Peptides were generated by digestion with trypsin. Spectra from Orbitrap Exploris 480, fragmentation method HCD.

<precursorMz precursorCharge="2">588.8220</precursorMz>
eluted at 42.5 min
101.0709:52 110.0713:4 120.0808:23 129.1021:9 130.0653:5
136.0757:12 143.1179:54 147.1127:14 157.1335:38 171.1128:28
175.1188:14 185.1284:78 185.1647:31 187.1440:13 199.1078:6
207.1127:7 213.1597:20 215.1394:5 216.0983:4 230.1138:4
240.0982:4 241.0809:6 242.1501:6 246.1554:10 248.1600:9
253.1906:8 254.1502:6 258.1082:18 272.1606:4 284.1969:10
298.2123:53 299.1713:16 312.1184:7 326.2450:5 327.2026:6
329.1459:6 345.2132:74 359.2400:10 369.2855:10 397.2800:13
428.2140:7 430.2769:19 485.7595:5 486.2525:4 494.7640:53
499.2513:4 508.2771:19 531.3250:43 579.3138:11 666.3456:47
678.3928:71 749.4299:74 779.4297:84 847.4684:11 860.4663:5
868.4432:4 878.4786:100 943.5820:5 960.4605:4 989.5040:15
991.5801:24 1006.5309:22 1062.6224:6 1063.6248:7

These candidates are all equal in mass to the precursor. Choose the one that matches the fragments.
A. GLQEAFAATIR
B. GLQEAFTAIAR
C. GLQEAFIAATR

Result: B, GLQEAFTAIAR. Count of matched b and y ions: 10 for A, 13 for B and 10 for C.

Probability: 99%
Peak assignments:
imm. Q: 101.0709
imm. F: 120.0808
a2: 143.1179
b2: 171.1128
y1: 175.1188
internal QE-CO: 230.1138
internal QE-H2O: 240.0982
internal LQ: 242.1501
y2: 246.1554
internal QE: 258.1082
b3: 299.1713
internal QEA: 329.1459
y3: 359.2400
b4: 428.2140
y4: 430.2769
y9-H2O 2+: 494.7640
b5: 499.2513
y5: 531.3250
y6: 678.3928
y7: 749.4299
y8-H2O: 860.4663
y8: 878.4786
y9-NH3: 989.5040
y9: 1006.5309
Probably mixed in: LALVLSAYPTK (2+, m/z 588.35): y1 147.1127, b2 185.1284, y2 248.1600, b3 298.2123, y3 345.2132, b4 397.2800, y4 508.2771, y5 579.3138, y6 666.3456, y7 779.4297, y9 991.5801, y10 1062.6224